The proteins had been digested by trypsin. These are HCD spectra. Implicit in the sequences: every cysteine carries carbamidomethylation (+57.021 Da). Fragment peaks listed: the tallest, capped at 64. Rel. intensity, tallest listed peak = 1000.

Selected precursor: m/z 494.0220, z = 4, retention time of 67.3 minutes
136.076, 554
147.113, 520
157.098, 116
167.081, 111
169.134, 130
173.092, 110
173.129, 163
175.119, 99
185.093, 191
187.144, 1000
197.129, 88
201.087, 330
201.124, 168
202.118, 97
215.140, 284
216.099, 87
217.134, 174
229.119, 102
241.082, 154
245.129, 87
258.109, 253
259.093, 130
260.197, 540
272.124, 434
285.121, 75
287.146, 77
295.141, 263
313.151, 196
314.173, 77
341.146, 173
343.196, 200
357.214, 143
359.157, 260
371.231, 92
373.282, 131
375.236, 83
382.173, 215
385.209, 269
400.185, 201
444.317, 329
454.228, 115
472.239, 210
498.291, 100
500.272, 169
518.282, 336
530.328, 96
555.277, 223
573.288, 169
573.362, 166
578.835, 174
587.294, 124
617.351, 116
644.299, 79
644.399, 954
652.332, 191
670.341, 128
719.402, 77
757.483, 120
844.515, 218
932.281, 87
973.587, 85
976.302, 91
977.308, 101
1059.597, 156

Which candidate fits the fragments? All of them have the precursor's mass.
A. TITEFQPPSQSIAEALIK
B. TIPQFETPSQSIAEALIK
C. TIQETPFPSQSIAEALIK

The answer is C.

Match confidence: confident
Peaks accounted for: 147.113 is y1 | 260.197 is y2 | 373.282 is y3 | 187.144 is y3(2+) | 444.317 is y4 | 573.362 is y5 | 644.399 is y6 | 757.483 is y7 | 844.515 is y8 | 1059.597 is y10 | 578.835 is y11(2+) | 215.140 is b2 | 343.196 is b3 | 472.239 is b4 | 573.288 is b5 | 670.341 is b6 | 197.129 is b2-H2O | 454.228 is b4-H2O | 555.277 is b5-H2O | 652.332 is b6-H2O | 157.098 is internal PS-CO | 167.081 is internal PS-H2O | 173.092 is internal AE-CO | 173.129 is internal SI-CO | 185.093 is internal PS | 201.087 is internal AE | 201.124 is internal SI | 216.099 is internal SQ | 217.134 is internal PF-CO | 245.129 is internal PF | 258.109 is internal QE | 272.124 is internal AEA | 295.141 is internal PSQ-H2O | 313.151 is internal PSQ | 314.173 is internal IAE | 341.146 is internal QET-H2O | 359.157 is internal QET | 385.209 is internal IAEA | 400.185 is internal PSQS